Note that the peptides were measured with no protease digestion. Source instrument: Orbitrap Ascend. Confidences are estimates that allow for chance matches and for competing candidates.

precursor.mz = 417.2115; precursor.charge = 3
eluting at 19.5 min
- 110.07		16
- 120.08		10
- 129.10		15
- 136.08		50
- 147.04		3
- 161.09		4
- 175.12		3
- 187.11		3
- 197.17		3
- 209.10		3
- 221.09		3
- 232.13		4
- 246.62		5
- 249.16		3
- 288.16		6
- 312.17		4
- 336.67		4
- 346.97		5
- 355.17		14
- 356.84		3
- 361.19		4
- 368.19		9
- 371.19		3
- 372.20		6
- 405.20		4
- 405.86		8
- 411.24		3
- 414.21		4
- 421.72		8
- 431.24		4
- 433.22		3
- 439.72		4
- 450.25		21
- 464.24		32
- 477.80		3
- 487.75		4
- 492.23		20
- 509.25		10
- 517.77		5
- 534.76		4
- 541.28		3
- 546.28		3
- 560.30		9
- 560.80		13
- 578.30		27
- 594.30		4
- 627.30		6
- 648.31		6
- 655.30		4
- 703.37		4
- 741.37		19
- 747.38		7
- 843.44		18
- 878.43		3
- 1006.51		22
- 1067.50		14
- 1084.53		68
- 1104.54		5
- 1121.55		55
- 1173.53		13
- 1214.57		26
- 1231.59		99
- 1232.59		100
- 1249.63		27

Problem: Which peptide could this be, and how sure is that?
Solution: QSRHYQQRF
P(correct): 99%
Close rivals: n/a

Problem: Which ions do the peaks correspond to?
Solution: immonium H = 110.07, immonium F = 120.08, immonium Y = 136.08, b4-NH3^2 = 246.62, b5^2 = 336.67, b3-NH3 = 355.17, y5^2 = 371.19, b3 = 372.20, y3-NH3 = 433.22, y6^2 = 439.72, y3 = 450.25, b4-NH3 = 492.23, b4 = 509.25, y7^2 = 517.77, y4 = 578.30, b5-NH3 = 655.30, y5 = 741.37, y6 = 878.43, b8-NH3 = 1067.50, b8 = 1084.53, y8-NH3 = 1104.54, y8 = 1121.55

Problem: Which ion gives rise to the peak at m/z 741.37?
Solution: Ion: y5. m/z: 741.37. Corresponds to the last 5 residues (YQQRF), charge 1+.

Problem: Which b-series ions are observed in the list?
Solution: b3, b4, b5 and b8.

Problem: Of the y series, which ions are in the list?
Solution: y3, y4, y5, y6, y7 and y8.

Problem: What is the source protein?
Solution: Phosphatidylinositol 4,5-bisphosphate 3-kinase catalytic subunit gamma isoform (PIK3CG, P48736), residues 705 to 713.